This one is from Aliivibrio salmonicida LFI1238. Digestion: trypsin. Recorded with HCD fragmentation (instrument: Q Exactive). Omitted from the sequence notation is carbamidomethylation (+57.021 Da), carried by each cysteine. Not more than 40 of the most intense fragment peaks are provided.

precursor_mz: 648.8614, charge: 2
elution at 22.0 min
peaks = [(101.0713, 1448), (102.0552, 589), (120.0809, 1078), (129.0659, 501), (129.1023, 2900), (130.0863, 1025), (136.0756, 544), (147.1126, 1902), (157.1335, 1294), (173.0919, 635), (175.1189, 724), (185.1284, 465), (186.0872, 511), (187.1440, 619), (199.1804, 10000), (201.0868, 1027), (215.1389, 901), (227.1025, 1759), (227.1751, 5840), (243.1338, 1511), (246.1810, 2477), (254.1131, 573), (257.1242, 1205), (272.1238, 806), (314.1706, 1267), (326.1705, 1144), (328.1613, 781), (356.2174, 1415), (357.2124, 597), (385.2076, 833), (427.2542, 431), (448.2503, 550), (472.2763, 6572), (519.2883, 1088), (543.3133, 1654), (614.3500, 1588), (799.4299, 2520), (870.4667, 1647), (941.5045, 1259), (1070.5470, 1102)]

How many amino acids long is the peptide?
The peptide has 13 residues.

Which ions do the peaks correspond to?
147.11 -> y1 +K, 246.18 -> y2 +V, 472.28 -> y4 +PE, 543.31 -> y5 +A, 614.35 -> y6 +A, 799.43 -> y8 +GQ, 870.47 -> y9 +A, 941.50 -> y10 +A, 1070.55 -> y11 +E, 227.18 -> b2 +LL, 356.22 -> b3 +E, 427.25 -> b4 +A, 129.10 -> y1-18, 130.09 -> y1-17, 357.21 -> y3-18, 199.18 -> a2, 129.07 -> internal-AG, 173.09 -> internal-EA-28, 186.09 -> internal-GQ, 201.09 -> internal-EA, 215.14 -> internal-LE-28, 227.10 -> internal-PE, 243.13 -> internal-LE, 254.11 -> internal-EAA-18, 257.12 -> internal-AGQ, 272.12 -> internal-EAA, 314.17 -> internal-LEA, 326.17 -> internal-PEV, 328.16 -> internal-AAGQ, 385.21 -> internal-LEAA, 101.07 -> imm. Q, 102.06 -> imm. E

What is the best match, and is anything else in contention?
LLEAAGQAAPEVK
Confidence: confident, 99%

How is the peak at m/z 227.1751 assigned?
Assignment for m/z 227.1751: b2, i.e. the first 2 residues (LL), charge 1+.

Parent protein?
Chaperone protein HtpG (htpG, B6EHJ9), residues 561 to 573.

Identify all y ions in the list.
y1, y2, y4, y5, y6, y8, y9, y10 and y11.